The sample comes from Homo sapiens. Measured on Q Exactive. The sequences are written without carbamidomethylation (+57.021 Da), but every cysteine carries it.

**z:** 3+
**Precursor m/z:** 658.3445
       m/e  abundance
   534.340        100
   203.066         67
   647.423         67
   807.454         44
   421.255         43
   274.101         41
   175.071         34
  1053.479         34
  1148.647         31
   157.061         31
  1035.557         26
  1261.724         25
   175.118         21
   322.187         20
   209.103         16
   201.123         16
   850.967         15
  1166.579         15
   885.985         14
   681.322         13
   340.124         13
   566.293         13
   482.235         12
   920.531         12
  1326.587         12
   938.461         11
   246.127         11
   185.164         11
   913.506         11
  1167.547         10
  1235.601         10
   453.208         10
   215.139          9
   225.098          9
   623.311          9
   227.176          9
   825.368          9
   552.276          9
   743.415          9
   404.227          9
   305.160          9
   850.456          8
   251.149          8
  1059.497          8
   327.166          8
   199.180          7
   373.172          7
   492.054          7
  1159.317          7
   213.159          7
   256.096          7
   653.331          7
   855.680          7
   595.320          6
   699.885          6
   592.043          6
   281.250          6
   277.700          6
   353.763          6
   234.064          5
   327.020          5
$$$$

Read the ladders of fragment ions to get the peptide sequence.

Neutral precursor mass: 1972.012 Da, from m/z 658.3445 at charge 3+.

y-ion series, C-terminus onward, starting at 19.018 (water plus a proton):
y1 175.118: +156.100 = R
y2 322.187: +147.069 = F
y3 421.255: +99.068 = V
y4 534.340: +113.085 = L/I
y5 647.423: +113.083 = L/I
y6 807.454: +160.031 = C(+57.02)
y7 920.531: +113.077 = L/I
y8 1035.557: +115.026 = D
y9 1148.647: +113.090 = L/I
y10 1261.724: +113.077 = L/I
Between the last y ion and the whole peptide (MH+): 711.29 = an unresolved gap

Series: b; read from: N-terminus; start: a proton (1.007):
b2 203.066: +202.059 = a gap (could be A + M, or D + S, in either order)
b3 274.101: +71.035 = A
b4 373.172: +99.071 = V
b? 825.368: +452.196 = an unresolved gap
b? 938.461: +113.093 = L/I
b? 1053.479: +115.018 = D
b? 1166.579: +113.100 = L/I

Between the cleavages of b 373.172 and y 1261.724, by the precursor mass: 339.13 = an unresolved gap

Result: [202.059]AV[339.13]LLDLCLLVFR, incomplete where a mass is shown. Mass does not tell L from I, so L stands for either.

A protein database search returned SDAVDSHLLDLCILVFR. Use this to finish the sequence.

SD weighs 202.059, for the gap of 202.059.
DSH weighs 339.118, for the gap of 339.13.
Peptide mass: 1972.009 Da (calculated).

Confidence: secure
Fragment assignments: {"a2": 175.07, "y1": 175.12, "internal LV-CO": 185.16, "internal LL-CO": 199.18, "b2": 203.07, "internal LV": 213.16, "internal SH": 225.10, "internal LL": 227.18, "internal HL": 251.15, "b3-H2O": 256.10, "b3": 274.10, "y2-NH3": 305.16, "y2": 322.19, "internal DSH": 340.12, "b4": 373.17, "y6 2+": 404.23, "y3": 421.26, "internal DSHL": 453.21, "y4": 534.34, "y5": 647.42, "y11 2+": 699.89, "y12 2+": 743.42, "y6": 807.45, "b8": 825.37, "y14 2+": 850.46, "y14 2+ iso1": 850.97, "y15 2+": 885.99, "y7": 920.53, "b9": 938.46, "y8": 1035.56, "b10": 1053.48, "y9": 1148.65, "b11": 1166.58, "y10": 1261.72, "b12": 1326.59}